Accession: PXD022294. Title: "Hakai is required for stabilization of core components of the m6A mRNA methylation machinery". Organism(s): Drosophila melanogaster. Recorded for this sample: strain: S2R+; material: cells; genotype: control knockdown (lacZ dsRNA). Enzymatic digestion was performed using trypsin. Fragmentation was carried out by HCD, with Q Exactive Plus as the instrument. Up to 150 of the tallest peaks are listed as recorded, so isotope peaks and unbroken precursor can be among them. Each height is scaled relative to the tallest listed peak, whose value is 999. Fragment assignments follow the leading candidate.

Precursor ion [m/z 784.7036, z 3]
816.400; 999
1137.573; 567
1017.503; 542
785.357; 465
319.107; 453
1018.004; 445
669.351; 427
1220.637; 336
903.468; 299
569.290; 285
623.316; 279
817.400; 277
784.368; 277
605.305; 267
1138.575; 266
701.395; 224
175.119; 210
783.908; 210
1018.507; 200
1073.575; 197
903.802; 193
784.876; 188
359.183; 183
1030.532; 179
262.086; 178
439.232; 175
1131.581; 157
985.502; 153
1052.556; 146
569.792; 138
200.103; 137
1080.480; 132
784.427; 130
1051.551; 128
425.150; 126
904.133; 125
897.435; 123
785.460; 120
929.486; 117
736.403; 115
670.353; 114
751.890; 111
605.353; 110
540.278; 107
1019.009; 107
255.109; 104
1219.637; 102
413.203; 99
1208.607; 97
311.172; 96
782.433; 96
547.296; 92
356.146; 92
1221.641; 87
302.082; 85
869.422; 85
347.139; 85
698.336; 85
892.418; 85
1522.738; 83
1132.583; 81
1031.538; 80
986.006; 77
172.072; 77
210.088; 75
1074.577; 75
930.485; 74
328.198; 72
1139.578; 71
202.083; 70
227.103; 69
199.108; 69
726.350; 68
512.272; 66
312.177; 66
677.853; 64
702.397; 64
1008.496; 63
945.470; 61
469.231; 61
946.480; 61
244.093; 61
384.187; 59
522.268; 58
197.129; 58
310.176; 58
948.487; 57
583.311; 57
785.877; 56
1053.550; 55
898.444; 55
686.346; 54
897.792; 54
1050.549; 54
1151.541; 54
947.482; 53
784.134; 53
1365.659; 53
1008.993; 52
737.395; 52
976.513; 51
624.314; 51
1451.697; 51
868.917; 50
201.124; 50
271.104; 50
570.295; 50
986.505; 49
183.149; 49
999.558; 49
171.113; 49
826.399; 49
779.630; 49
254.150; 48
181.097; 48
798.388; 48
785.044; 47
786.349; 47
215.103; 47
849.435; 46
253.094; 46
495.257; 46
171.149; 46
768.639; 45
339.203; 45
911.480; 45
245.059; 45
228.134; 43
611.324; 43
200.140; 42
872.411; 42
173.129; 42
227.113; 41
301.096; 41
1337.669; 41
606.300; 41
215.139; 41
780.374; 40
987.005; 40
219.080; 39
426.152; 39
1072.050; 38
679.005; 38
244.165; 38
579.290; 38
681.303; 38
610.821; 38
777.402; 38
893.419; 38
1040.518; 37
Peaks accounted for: 172.07 -> b2; 175.12 -> y1; 255.11 -> b3-CH4SO; 301.10 -> b3-H2O; 302.08 -> b3-NH3; 319.11 -> b3; 356.15 -> PEE internal; 413.20 -> PTVD internal; 469.23 -> PEEI internal; 512.27 -> PTVDV internal; 569.29 -> y9(2+); 569.79 -> y9(2+) M+1; 570.30 -> y9(2+) M+2; 583.31 -> PTVDVA internal; 605.35 -> y5-CH4SO; 669.35 -> y5; 670.35 -> y5 M+1; 726.35 -> y12(2+); 782.43 -> y6; 868.92 -> y15(2+); 869.42 -> y15(2+) M+1; 911.48 -> y7; 985.50 -> y18-CH4SO(2+); 986.01 -> y18-CH4SO(2+) M+1; 986.51 -> y18-CH4SO(2+) M+2; 987.01 -> y18-CH4SO(2+) M+3; 1008.50 -> y18-H2O(2+); 1008.99 -> y18-H2O(2+) M+1; 1017.50 -> y18(2+); 1018.00 -> y18(2+) M+1; 1018.51 -> y18(2+) M+2; 1019.01 -> y18(2+) M+3; 1040.52 -> y8; 1073.58 -> y9-CH4SO; 1074.58 -> y9-CH4SO M+1; 1137.57 -> y9; 1138.58 -> y9 M+1; 1139.58 -> y9 M+2; 1151.54 -> b12-CH4SO; 1208.61 -> y10; 1451.70 -> y12; 1522.74 -> y13
Plausible peptides:
- NGM[Oxidation]PTVDVADQAPEEIPM[Oxidation]LHR (confidence 0.99)
Modified residues: oxidation on M3 and oxidation on M18 | Chemical formula: C98H158N28O35S2 | Precursor error: +0.2 ppm | Matched intensity: 36% | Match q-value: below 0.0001